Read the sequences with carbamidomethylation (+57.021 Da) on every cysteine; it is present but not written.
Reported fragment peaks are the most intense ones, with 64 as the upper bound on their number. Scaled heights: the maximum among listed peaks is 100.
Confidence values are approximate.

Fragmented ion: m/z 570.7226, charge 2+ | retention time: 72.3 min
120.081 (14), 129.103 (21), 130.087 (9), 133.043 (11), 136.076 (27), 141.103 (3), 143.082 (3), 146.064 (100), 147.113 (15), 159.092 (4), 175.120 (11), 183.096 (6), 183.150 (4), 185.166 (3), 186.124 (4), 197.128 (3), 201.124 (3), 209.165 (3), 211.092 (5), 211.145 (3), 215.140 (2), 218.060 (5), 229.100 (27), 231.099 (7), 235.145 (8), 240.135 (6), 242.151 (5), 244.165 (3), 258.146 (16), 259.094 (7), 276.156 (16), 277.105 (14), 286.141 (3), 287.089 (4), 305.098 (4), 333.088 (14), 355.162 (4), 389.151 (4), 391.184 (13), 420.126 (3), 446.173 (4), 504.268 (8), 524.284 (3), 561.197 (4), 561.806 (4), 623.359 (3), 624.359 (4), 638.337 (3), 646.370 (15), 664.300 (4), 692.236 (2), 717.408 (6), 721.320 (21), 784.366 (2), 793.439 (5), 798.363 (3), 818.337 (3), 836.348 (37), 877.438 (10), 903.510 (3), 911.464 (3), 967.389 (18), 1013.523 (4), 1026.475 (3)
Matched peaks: 147.113 = y1, 276.156 = y2, 391.184 = y3, 504.268 = y4, 664.300 = y5, 721.320 = y6, 836.348 = y7, 967.389 = y8, 305.098 = b2, 420.126 = b3, 129.103 = y1-H2O, 130.087 = y1-NH3, 258.146 = y2-H2O, 818.337 = y7-H2O, 287.089 = b2-H2O, 146.064 = a1, 277.105 = a2, 218.060 = int(GC), 333.088 = int(DGC), 389.151 = int(CLD), 446.173 = int(DGCL), 133.043 = imm. C(cam)
ID: (ac)-MMDGCLDEK (leaning)

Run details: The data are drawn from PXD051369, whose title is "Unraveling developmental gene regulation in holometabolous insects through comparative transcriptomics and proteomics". Sample organism: Bombyx mori. Peptides were generated by digestion with trypsin. Measured on Orbitrap Exploris 480 (HCD).